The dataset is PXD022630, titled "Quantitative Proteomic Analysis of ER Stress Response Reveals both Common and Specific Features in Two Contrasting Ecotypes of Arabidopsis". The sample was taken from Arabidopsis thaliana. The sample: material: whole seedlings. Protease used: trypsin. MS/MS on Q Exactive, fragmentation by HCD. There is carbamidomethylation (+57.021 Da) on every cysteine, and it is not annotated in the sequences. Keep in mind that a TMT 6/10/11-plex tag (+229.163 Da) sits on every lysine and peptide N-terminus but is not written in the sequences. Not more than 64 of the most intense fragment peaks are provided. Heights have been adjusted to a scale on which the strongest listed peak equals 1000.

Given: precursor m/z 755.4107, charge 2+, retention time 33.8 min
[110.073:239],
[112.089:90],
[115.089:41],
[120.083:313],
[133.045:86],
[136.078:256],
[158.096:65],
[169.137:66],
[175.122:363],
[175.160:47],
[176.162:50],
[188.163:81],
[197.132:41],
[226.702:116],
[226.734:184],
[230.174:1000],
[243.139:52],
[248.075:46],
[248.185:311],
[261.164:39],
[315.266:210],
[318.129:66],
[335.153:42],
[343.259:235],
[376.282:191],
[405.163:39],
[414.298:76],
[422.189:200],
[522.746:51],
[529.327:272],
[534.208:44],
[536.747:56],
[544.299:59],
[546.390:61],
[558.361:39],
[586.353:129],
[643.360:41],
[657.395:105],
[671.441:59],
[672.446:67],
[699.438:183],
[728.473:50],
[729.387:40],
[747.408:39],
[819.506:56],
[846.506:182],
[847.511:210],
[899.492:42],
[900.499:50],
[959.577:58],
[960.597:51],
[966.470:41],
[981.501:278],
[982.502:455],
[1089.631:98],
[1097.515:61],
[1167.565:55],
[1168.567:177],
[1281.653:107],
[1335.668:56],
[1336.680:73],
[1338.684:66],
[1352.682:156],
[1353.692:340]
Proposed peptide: LADGLFLESCR
Estimated confidence: secure
PTMs: only the fixed ones
Chemical formula: C63[13C]4H109N16[15N]O20S
Matched intensity: 48%
Bonds covered: 10 of 10
Precursor neutral mass: 1508.807 Da
Peak assignments:
[110.073:239] <?>,
[112.089:90] <imm. R-17>,
[115.089:41] <?>,
[120.083:313] <imm. F>,
[133.045:86] <imm. C(cam)>,
[136.078:256] <?>,
[158.096:65] <y1-17>,
[169.137:66] <?>,
[175.122:363] <y1>,
[175.160:47] <?>,
[176.162:50] <?>,
[188.163:81] <?>,
[197.132:41] <?>,
[226.702:116] <?>,
[226.734:184] <?>,
[230.174:1000] <cleaved tag>,
[243.139:52] <?>,
[248.075:46] <?>,
[248.185:311] <?>,
[261.164:39] <?>,
[315.266:210] <a1>,
[318.129:66] <y2-17>,
[335.153:42] <y2>,
[343.259:235] <b1>,
[376.282:191] <?>,
[405.163:39] <y3-17>,
[414.298:76] <b2>,
[422.189:200] <y3>,
[522.746:51] <?>,
[529.327:272] <b3>,
[534.208:44] <y4-17>,
[536.747:56] <?>,
[544.299:59] <?>,
[546.390:61] <?>,
[558.361:39] <a4>,
[586.353:129] <b4>,
[643.360:41] <?>,
[657.395:105] <?>,
[671.441:59] <a5>,
[672.446:67] <?>,
[699.438:183] <b5>,
[728.473:50] <?>,
[729.387:40] <?>,
[747.408:39] <?>,
[819.506:56] <?>,
[846.506:182] <b6>,
[847.511:210] <?>,
[899.492:42] <?>,
[900.499:50] <?>,
[959.577:58] <b7>,
[960.597:51] <?>,
[966.470:41] <?>,
[981.501:278] <y8>,
[982.502:455] <?>,
[1089.631:98] <?>,
[1097.515:61] <?>,
[1167.565:55] <y10>,
[1168.567:177] <?>,
[1281.653:107] <?>,
[1335.668:56] <?>,
[1336.680:73] <?>,
[1338.684:66] <?>,
[1352.682:156] <?>,
[1353.692:340] <?>